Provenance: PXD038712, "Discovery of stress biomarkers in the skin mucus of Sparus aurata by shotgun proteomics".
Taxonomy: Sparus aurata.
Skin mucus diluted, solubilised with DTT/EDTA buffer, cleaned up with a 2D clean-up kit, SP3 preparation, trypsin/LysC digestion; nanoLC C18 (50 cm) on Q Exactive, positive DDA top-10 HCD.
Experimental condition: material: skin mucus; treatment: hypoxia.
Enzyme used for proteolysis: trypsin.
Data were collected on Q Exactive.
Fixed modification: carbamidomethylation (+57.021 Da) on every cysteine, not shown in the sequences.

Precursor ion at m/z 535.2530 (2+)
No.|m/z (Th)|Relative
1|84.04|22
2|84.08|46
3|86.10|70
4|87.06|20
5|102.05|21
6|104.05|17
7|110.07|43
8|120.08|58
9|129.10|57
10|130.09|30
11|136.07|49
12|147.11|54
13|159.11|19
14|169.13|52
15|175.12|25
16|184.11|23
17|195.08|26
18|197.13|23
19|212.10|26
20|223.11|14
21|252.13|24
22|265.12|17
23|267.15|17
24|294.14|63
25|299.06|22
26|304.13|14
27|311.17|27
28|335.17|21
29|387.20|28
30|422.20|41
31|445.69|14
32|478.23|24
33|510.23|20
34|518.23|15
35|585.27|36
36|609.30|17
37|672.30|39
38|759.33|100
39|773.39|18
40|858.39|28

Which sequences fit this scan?
NPVSSYSGMK
Match probability: 99%

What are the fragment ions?
- y7+, 759.33
- b3-NH3+, 294.14
- y1-H2O+, 129.10
- y1+, 147.11
- internal PV-CO, 169.13
- imm Y, 136.07
- imm K-NH3, 84.08
- y4+, 422.20
- y6+, 672.30
- y5+, 585.27
- y1-NH3+, 130.09
- y8+, 858.39
- b3+, 311.17
- b2+, 212.10
- b2-NH3+, 195.08
- y9++, 478.23
- internal PV, 197.13
- a2+, 184.11
- y3+, 335.17
- a1+, 87.06
- imm M, 104.05

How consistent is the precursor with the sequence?
Taking 535.2528 as the calculated m/z, the error equals +0.4 ppm.

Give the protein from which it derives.
Uncharacterized protein (A0A671VUC7), residues 260 to 269; it is shared, with other genes numbering 3.

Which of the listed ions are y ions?
y1, y3, y4, y5, y6, y7, y8 and y9.

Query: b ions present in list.
b2 and b3.